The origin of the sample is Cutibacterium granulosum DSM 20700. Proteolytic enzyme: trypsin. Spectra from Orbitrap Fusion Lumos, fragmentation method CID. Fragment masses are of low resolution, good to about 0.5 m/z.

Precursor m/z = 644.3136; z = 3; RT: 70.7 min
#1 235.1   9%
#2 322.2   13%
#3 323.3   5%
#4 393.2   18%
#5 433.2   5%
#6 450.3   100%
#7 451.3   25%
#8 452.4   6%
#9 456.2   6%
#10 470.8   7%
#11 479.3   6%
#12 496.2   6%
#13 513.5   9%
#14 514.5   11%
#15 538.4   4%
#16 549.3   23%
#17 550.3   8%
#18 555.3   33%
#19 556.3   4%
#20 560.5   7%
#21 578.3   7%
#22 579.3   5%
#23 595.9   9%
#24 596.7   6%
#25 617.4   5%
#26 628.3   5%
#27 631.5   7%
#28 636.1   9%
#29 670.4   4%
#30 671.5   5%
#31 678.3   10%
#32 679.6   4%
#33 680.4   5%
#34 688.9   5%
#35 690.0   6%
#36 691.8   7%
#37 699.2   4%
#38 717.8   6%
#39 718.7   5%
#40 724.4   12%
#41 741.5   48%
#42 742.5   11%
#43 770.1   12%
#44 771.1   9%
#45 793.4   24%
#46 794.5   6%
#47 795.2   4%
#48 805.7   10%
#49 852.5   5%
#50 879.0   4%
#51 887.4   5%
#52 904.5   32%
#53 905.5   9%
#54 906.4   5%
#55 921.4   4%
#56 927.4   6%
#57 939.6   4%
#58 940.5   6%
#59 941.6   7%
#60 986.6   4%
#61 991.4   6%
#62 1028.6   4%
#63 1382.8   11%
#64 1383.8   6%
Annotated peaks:
- 322.2: y2 +FR
- 393.2: y3 +A
- 450.3: y4 +G
- 549.3: y5 +V
- 678.3: y6 +E
- 793.4: y7 +D
- 940.5: y8 +F
- 470.8: y8++
- 514.5: y9++ +S
- 595.9: y10++ +Y
- 631.5: y11++ +A
- 688.9: y12++ +D
- 456.2: b4
- 555.3: b5 +V
- 670.4: b6 +D
- 904.5: b8 +AY
- 991.4: b9 +S
- 496.2: b9++
- 1382.8: b12 +FDE
- 691.8: b12++
- 741.5: b13++ +V
- 770.1: b14++ +G
- 805.7: b15++ +A
- 879.0: b16++ +F
- 433.2: y4-NH3
- 724.4: b7-NH3
- 887.4: b8-NH3
- 451.3: y4 isotope
- 550.3: y5 isotope
- 556.3: b5 isotope
- 794.5: y7 isotope
- 905.5: b8 isotope
- 1383.8: b12 isotope
Proposed sequence: IDNLVDAYSFDEVGAFR 99%
PTMs: none
Formula: C87H127N21O29
Mass error: +4.2 ppm
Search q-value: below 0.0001
Source protein: Methylmalonyl-CoA carboxyltransferase (H641_04588, U1EZ43)
Position in protein: 51-67
Precursor neutral mass: 1929.919 Da
Residues the ladder does not order: I1-L4